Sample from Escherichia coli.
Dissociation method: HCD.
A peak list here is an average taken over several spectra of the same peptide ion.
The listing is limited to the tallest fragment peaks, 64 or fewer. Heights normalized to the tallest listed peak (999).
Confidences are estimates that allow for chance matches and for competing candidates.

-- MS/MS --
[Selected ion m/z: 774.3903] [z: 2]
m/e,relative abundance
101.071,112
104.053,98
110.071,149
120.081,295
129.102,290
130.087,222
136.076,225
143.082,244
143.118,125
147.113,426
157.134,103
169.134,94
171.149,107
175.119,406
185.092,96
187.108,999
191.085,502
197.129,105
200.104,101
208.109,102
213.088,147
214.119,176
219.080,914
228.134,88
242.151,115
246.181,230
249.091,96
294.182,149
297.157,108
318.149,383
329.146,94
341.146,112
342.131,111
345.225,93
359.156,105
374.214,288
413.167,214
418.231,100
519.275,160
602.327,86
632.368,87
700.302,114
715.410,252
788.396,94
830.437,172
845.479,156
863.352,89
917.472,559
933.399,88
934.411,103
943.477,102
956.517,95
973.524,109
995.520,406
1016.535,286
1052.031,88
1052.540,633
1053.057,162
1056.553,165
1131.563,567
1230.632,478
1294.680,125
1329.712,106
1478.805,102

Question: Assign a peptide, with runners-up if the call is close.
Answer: SMVVDVSDLLDQAR
Estimated confidence: 99%

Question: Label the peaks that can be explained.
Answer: 219.08 is b2 | 1131.56 is y10 | 917.47 is y8 | 191.09 is a2 | 1230.63 is y11 | 175.12 is y1 | 318.15 is b3 | 374.21 is y3 | 1016.54 is y9 | 715.41 is y6 | 830.44 is y7 | 101.07 is immonium Q | 1329.71 is y12 | 104.05 is immonium M | 602.33 is y5

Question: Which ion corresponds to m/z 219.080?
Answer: The identity of the m/z 219.080 peak is b2: the first 2 residues (SM), charge 1+.